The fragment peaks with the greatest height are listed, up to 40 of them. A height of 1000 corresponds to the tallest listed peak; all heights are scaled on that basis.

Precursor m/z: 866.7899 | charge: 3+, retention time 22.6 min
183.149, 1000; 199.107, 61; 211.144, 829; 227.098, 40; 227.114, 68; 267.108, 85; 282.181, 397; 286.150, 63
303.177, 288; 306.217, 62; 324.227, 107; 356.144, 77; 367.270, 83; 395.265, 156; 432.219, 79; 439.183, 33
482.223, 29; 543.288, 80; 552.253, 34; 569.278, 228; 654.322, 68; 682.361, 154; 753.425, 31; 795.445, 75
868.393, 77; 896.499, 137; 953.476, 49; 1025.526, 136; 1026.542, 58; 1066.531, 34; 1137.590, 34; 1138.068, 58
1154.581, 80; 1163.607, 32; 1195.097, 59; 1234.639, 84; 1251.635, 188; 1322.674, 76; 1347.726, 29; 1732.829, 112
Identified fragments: y2 +QR = 303.177; y3 +E = 432.219; y4 +H = 569.278; y5 +L = 682.361; y6 +L = 795.445; y7 +T = 896.499; y9 +EE = 1154.581; y10 +P = 1251.635; y11 +A = 1322.674; y20^2 = 1138.068; b2 +LP = 211.144; b3 +L = 324.227; b4 +A = 395.265; b13 = 1347.726; y2-NH3 = 286.150; y4-NH3 = 552.253; b3-H2O = 306.217; a2 = 183.149; a4 = 367.270; internal HE = 267.108; internal PLA = 282.181; internal PEE = 356.144; internal PPSEA = 482.223
Leading candidate: LPLALDSRPPSEAPEETLLHEQR (99%)
Modifications: none
Calculated monoisotopic mass: 2597.3449 Da
Intensity explained: 80%
Cleavages seen: 12 of 22
Neutral mass: 2597.348 Da
Residues whose order the peaks leave open: L1-P2, L5-E12, Q22-R23

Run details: Digestion protease: trypsin. Note that fragmentation was by HCD.